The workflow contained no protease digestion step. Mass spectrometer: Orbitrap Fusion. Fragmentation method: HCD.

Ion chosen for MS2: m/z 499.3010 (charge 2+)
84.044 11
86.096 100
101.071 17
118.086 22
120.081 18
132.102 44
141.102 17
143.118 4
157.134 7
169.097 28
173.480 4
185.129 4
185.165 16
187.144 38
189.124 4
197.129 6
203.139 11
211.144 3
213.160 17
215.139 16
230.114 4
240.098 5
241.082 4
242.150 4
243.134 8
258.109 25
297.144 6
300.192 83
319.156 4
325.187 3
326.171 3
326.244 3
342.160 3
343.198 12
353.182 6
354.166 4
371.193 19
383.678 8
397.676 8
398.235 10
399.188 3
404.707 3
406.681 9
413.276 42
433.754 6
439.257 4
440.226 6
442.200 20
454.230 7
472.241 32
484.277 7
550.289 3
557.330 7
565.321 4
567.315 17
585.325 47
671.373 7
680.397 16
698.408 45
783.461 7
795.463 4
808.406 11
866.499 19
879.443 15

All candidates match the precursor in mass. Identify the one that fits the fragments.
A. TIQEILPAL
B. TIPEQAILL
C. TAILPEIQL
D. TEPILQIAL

(A)
Matched ions (b and y): 12 for A, 4 for B, 2 for C and 4 for D.

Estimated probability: 99%
Explained peaks: 86.096: imm L/I; 300.192: y3; 585.325: b5; 698.408: b6; 132.102: y1; 413.276: y4; 187.144: a2; 472.241: b4; 169.097: internal PA; 258.109: internal QE; 371.193: internal IQE; 866.499: b8; 101.071: imm Q; 141.102: internal PA-CO; 567.315: b5-H2O; 215.139: b2; 680.397: b6-H2O; 343.198: b3; 84.044: imm E-H2O; 203.139: y2; 243.134: internal EI; 783.461: y7; 454.230: b4-H2O; 484.277: internal IQEI; 557.330: a5; 353.182: internal IQE-H2O; 197.129: b2-H2O; 240.098: internal QE-H2O; 242.150: internal IQ; 185.129: y2-H2O; 230.114: internal QE-CO; 795.463: b7; 211.144: internal LP; 326.171: b3-NH3; 325.187: b3-H2O